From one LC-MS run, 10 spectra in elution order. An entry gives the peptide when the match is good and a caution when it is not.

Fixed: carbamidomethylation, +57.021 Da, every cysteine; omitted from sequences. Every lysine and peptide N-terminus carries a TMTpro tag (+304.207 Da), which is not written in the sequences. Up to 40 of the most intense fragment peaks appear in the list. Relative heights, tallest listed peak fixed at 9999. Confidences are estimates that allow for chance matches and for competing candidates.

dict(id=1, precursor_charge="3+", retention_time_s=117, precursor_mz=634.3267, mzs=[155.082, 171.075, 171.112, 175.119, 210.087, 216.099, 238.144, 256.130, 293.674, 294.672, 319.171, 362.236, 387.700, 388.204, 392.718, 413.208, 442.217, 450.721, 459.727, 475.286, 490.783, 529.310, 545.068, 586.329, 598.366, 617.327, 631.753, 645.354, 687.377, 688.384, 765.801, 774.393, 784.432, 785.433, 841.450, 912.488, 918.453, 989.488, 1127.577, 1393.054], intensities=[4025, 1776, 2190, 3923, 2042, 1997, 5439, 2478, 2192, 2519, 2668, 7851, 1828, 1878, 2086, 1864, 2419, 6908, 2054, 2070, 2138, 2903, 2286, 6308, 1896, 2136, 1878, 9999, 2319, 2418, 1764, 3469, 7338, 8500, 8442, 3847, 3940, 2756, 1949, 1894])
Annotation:
mz,ion
155.082,internal-GP
171.075,internal-P[Oxidation]G
171.112,internal-IG
175.119,y1
216.099,internal-SGA
256.130,internal-GPT
319.171,y3
362.236,b1
392.718,y8^2
475.286,b2
529.310,y5
586.329,y6
645.354,b4
687.377,y7
774.393,b5
784.432,y8
841.450,y9
912.488,y10
918.453,b7
989.488,b8
1127.577,y13
Proposed sequence: GP[Oxidation]P[Oxidation]GESGAAGPTGPIGSR
Est. probability: 75%

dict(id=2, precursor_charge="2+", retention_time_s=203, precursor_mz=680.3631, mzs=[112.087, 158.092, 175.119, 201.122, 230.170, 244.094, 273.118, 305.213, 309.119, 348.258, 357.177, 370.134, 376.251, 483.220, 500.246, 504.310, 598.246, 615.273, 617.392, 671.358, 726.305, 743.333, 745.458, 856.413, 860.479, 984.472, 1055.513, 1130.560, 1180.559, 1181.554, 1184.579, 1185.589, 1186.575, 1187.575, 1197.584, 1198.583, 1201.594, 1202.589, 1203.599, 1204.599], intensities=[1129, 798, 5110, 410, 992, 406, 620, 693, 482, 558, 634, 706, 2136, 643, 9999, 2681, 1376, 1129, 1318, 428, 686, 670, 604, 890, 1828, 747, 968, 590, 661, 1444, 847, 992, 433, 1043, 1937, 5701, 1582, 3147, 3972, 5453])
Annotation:
mz,ion
112.087,immonium R-NH3
158.092,y1-NH3
175.119,y1
244.094,internal-QD
273.118,y2-NH3
305.213,whole tag
348.258,a1
357.177,internal-LQD
370.134,y3-NH3
376.251,b1
483.220,y4-NH3
500.246,y4
504.310,b2
598.246,y5-NH3
615.273,y5
617.392,b3
671.358,precursor-H2O^2
726.305,y6-NH3
743.333,y6
745.458,b4
856.413,y7
860.479,b5
984.472,y8
Proposed sequence: AQLQDLN[Ammonia-loss]DR
Est. probability: 70%

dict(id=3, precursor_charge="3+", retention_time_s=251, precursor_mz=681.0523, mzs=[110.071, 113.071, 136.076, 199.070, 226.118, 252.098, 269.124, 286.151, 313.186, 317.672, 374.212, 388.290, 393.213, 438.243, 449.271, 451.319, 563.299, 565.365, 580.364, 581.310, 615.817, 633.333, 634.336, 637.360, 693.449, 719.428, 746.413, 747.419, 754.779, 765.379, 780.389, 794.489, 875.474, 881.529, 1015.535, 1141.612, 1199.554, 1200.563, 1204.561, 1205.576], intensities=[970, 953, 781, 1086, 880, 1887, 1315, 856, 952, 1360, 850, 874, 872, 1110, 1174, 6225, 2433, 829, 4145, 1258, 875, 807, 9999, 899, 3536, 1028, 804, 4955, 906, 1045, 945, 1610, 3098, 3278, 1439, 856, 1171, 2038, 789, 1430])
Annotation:
mz,ion
286.151,internal-RQ[Deamidated]
313.186,internal-AIQ
451.319,y1
563.299,b2
580.364,y2
615.817,b8-NH3^2
634.336,b3
693.449,y3
719.428,a4
747.419,b4
794.489,y4
875.474,b5
881.529,y5
Proposed sequence: EEAIQRQ[Deamidated]STLEK
Est. probability: 75%
Alternatives: EEAIQ[Deamidated]RQSTLEK [10%]
Protein match: Formin-like protein 2 (FMNL2, Q96PY5)

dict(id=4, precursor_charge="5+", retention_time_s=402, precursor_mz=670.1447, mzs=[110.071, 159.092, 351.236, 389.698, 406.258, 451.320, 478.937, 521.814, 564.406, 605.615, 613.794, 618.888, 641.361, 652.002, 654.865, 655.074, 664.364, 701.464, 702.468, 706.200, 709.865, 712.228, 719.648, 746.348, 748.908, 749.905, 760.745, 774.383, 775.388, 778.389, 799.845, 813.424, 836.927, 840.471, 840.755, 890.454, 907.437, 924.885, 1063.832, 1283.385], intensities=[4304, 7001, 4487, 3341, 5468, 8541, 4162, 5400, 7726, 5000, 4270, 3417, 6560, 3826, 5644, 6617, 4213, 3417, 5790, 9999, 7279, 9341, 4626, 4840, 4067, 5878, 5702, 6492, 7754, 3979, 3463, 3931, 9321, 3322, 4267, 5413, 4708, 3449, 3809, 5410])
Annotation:
mz,ion
110.071,immonium H
159.092,immonium W
351.236,y3^2
406.258,b1
451.320,y1
521.814,y6-NH3^2
564.406,y2
701.464,y3
702.468,y3+i
709.865,y9^2
760.745,y13^3
774.383,y10^2
778.389,b4
813.424,y15^3
836.927,precursor^4
890.454,b10-H2O^2
907.437,b5
Proposed sequence: TEQDETGKWNEDEDQMVHLK selected as M+2
Est. probability: 90%
Matched intensity: 46%; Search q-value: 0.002; Protein match: Dihydropyrimidine dehydrogenase [NADP(+)] (DPYD, Q12882)

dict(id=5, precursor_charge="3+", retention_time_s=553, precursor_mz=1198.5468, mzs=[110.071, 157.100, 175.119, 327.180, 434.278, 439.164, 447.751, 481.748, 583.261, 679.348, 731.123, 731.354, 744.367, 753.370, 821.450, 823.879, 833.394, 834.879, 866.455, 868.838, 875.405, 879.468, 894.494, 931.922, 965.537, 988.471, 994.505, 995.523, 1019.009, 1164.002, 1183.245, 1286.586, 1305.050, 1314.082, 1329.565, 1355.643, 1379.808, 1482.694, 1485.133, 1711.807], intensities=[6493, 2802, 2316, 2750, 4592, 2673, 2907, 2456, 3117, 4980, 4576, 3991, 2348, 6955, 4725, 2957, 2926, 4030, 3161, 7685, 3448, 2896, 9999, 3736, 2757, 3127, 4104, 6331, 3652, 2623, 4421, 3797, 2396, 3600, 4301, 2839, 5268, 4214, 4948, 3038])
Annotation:
mz,ion
110.071,immonium H
175.119,y1
583.261,y4
744.367,b11-NH3^2
823.879,b12-H2O^2
866.455,y7
894.494,b5
931.922,b14-H2O^2
965.537,b6
988.471,b15-H2O^2
994.505,y9
1305.050,y23-NH3^2
1482.694,y13
Proposed sequence: QGYQLAEDGHTCTDIDECAQGAGILCTFR selected as M+3
Est. probability: 90%
Matched intensity: 32%; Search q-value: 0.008; Protein match: Fibulin-2 (FBLN2, P98095)

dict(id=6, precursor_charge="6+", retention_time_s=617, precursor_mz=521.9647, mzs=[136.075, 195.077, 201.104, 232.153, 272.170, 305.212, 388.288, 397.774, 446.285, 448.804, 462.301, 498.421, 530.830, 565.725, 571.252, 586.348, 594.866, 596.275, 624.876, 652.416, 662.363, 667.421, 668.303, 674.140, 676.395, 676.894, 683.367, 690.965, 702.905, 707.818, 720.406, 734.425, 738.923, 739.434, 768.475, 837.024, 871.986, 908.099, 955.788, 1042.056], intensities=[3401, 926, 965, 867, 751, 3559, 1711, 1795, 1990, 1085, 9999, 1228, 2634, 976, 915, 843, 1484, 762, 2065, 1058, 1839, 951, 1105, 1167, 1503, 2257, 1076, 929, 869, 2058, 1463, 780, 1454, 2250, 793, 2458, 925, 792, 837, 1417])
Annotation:
mz,ion
136.075,immonium Y
272.170,y2
305.212,whole tag
462.301,b2^2
530.830,y6^2
571.252,internal-PMIDN
586.348,y7-NH3^2
594.866,y7^2
624.876,b5^2
668.303,internal-PPMIDN
676.395,y8^2
676.894,y8^2+i
738.923,b7^2
Proposed sequence: WKPPMIDNPSYQGIWKPR selected as M+1
Est. probability: 85%
Matched intensity: 48%; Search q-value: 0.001; Protein match: Calnexin (CANX, P27824)

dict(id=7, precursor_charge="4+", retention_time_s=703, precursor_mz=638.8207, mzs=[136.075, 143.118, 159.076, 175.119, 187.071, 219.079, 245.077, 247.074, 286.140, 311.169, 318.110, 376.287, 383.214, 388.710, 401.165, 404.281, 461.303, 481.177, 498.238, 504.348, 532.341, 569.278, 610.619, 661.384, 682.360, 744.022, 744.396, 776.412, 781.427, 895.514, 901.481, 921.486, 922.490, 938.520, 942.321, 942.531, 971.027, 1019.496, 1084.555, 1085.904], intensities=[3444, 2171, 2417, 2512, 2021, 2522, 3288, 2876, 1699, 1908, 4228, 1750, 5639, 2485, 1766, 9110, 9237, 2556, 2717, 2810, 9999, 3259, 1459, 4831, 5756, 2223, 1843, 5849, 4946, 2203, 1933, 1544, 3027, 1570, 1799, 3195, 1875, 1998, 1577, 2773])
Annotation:
mz,ion
136.075,immonium Y
159.076,internal-DA-CO
175.119,y1
187.071,internal-DA
219.079,internal-DM-CO
245.077,internal-ED
247.074,internal-DM
286.140,internal-DGI
318.110,internal-DMA
376.287,a1
383.214,y3
401.165,internal-DGID
404.281,b1
461.303,b2
481.177,internal-DMAY
498.238,y4
504.348,a3
532.341,b3
569.278,y5
661.384,b4
682.360,y6
776.412,b5
781.427,y7
1019.496,b8
Proposed sequence: VGAEDADGIDMAYRVLADHAR selected as M+3
Est. probability: 90%
Matched intensity: 74%; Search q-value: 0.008; Protein match: Alanine--tRNA ligase, cytoplasmic (AARS1, P49588)

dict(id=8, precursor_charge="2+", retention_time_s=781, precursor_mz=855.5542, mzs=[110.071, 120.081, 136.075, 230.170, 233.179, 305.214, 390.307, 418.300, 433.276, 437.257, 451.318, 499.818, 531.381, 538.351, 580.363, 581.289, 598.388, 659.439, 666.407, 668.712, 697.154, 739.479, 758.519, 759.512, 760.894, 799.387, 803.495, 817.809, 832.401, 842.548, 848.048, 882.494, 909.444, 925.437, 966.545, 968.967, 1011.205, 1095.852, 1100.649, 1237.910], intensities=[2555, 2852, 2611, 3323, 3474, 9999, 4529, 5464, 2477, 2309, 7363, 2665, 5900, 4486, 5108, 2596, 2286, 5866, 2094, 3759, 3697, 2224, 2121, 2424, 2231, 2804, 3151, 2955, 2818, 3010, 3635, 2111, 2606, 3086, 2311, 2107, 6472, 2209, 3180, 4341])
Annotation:
mz,ion
305.214,whole tag
390.307,a1
418.300,b1
451.318,y1
531.381,b2
538.351,y2
659.439,b3
Proposed sequence: LLQVTISLSK
Est. probability: 99%
Error: -0.6 ppm; Matched intensity: 31%; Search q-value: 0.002; Protein match: Neural cell adhesion molecule 2 (NCAM2, O15394)

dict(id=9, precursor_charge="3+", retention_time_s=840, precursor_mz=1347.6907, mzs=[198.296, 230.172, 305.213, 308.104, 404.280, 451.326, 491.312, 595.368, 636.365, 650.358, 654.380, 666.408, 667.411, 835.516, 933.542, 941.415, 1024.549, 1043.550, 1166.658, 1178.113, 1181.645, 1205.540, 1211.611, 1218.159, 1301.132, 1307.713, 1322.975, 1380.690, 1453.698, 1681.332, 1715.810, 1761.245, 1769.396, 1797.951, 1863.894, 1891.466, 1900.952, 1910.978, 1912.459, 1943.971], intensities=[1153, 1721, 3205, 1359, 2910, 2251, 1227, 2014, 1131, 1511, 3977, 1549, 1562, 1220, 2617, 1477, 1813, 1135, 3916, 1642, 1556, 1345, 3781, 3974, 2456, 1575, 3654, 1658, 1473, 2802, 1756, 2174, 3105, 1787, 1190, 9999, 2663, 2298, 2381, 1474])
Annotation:
mz,ion
305.213,whole tag
404.280,b1
451.326,y1
491.312,b2
595.368,y3
636.365,b3-H2O
654.380,b3
666.408,y4
667.411,y4+i
1024.549,b6
1043.550,y7-CH4SO
Proposed sequence: VSYPLCFIFSSPVGCKPEQQM[Oxidation]MYAGSK selected as M+1
Est. probability: 45%
Alternatives: VSYPLCFIFSSPVGCKPEQQMM[Oxidation]YAGSK selected as M+1 [35%]
Same sequence; the site is what is uncertain.

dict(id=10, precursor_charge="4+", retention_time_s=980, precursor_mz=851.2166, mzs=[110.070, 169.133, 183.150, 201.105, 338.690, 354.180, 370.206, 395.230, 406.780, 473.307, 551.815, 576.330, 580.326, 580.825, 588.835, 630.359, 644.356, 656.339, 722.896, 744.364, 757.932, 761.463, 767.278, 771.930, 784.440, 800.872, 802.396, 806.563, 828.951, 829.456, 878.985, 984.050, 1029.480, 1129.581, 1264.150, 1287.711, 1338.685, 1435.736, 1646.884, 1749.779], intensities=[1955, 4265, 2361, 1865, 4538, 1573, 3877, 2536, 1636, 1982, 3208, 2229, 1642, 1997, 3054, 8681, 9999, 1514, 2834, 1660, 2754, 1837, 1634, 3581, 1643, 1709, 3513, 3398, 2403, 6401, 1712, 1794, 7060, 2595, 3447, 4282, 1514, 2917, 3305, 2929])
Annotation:
mz,ion
110.070,immonium H
338.690,b3^2
370.206,internal-VGVN
395.230,b4^2
551.815,b7^2
580.326,b8^2
580.825,b8^2+i
644.356,b9^2
771.930,b12^2
828.951,b13^2
829.456,b13^2+i
1029.480,y9
1287.711,b9
1338.685,y12
1435.736,y13
Proposed sequence: YAHLVDVGQVGVNVPIPVPLPMFSFTGSR selected as M+1
Est. probability: 85%
Alternatives: YAHLVDVGQVGVN[Deamidated]VPIPVPLPMFSFTGSR [5%]
The 1 Da shift has two readings: isotope or deamidation.
Matched intensity: 47%; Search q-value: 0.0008; Protein match: Methylmalonate-semialdehyde/malonate-semialdehyde dehydrogenase [acylating], mitochondrial (ALDH6A1, Q02252)

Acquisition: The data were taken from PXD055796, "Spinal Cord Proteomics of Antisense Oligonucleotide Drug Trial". Sample organism: Homo sapiens. Sample conditions: run type: fraction series; material: spinal cord tissue; extract: high-pH reversed-phase peptide fraction; fraction: 54. The peptides result from digestion with trypsin. These are HCD spectra acquired on Orbitrap Astral.